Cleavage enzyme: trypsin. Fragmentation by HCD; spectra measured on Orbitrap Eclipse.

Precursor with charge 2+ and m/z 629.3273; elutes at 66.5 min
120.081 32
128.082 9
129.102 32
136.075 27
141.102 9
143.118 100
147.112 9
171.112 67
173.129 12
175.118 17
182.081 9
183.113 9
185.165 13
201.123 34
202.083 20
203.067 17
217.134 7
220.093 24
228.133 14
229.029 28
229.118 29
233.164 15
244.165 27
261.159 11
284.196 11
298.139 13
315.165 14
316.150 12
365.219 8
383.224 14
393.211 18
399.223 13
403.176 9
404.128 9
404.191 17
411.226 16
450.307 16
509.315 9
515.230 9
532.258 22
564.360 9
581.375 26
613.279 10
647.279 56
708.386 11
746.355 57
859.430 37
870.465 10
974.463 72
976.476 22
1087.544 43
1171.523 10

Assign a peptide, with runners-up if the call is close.
AVLDLVDQC[Carbamidomethyl]PK (99%)

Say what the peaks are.
mz,ion
147.112,y(1)+
244.165,y(2)+
404.191,y(3)+
532.258,y(4)+
647.279,y(5)+
746.355,y(6)+
859.430,y(7)+
974.463,y(8)+
1087.544,y(9)+
171.112,b(2)+
284.196,b(3)+
399.223,b(4)+
129.102,y(1)-H2O+
515.230,y(4)-NH3+
708.386,b(7)-H2O+
143.118,a(2)+
201.123,int LD-CO
229.118,int LD